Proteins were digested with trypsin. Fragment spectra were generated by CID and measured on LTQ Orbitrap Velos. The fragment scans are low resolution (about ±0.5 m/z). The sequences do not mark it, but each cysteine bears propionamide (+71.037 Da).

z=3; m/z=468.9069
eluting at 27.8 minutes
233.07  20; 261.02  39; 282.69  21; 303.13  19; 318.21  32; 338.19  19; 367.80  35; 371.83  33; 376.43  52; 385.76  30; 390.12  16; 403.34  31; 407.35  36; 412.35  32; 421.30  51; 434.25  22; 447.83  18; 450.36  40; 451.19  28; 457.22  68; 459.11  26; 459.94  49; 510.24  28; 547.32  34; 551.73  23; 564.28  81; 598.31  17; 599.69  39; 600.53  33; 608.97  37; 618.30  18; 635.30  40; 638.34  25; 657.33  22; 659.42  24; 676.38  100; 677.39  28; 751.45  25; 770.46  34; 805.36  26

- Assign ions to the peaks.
  303.13 -> y(2) +QR, 450.36 -> y(3) +M[Oxidation], 564.28 -> y(4) +N, 282.69 -> y(4) 2+, 635.30 -> y(5) +A, 318.21 -> y(5) 2+, 608.97 -> y(10) 2+, 659.42 -> y(11) 2+ +T, 510.24 -> b(5), 657.33 -> b(6) +F, 770.46 -> b(7) +L, 385.76 -> b(7) 2+, 421.30 -> b(8) 2+ +A, 551.73 -> b(10) 2+ +NM[Oxidation], 618.30 -> y(5)-NH3

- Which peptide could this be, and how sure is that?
  STAHLFLANM[Oxidation]QR
Confidence in the match: 99%
Other possibilities: none

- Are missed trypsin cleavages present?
  None.

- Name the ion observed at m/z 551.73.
  m/z 551.73 is labelled b(10) 2+, which refers to the first 10 residues (STAHLFLANM), charge 2+.